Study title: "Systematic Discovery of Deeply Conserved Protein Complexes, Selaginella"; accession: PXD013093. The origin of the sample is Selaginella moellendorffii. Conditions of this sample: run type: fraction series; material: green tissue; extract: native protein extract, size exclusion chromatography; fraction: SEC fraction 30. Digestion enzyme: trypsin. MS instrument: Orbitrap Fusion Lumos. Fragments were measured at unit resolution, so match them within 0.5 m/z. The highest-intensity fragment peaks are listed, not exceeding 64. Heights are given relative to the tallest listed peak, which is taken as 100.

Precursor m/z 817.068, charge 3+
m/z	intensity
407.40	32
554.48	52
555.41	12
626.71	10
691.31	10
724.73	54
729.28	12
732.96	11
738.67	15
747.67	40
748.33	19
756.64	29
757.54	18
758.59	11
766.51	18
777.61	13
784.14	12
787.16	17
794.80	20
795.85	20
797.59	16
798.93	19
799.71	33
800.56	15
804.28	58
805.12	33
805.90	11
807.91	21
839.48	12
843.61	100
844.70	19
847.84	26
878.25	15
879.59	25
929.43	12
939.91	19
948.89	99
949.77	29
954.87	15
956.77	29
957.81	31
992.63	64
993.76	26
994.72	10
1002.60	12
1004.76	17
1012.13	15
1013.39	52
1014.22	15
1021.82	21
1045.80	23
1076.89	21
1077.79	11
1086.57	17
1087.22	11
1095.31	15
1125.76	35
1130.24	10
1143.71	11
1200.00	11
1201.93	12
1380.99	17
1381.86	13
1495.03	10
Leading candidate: M[Oxidation]LVYQDLLSGDELLSDSFPYK - very strong, 99%
Mods: oxidation on M1; Elemental formula: C111H169N23O37S; Share of listed intensity explained: 51%; Taxon: Selaginella moellendorffii; Neutral mass: 2448.182 Da; Order not shown by the fragments: M1-L2, Y4-D6, S9-D11, D16-S17, P19-K21
Peak annotations:
y3	407.40
y4	554.48
y4 isotope	555.41
b11(2+)	626.71
b12(2+)	691.31
b13-H2O(2+)	738.67
b13(2+)	747.67
y6	756.64
y6 isotope	757.54
b6	766.51
b14(2+)	804.28
y7	843.61
y7 isotope	844.70
b15(2+)	847.84
b7	879.59
b17(2+)	948.89
y8	956.77
b8	992.63
b8 isotope	993.76
b18-H2O(2+)	1013.39
y18(2+)	1045.80
y19(2+)	1095.31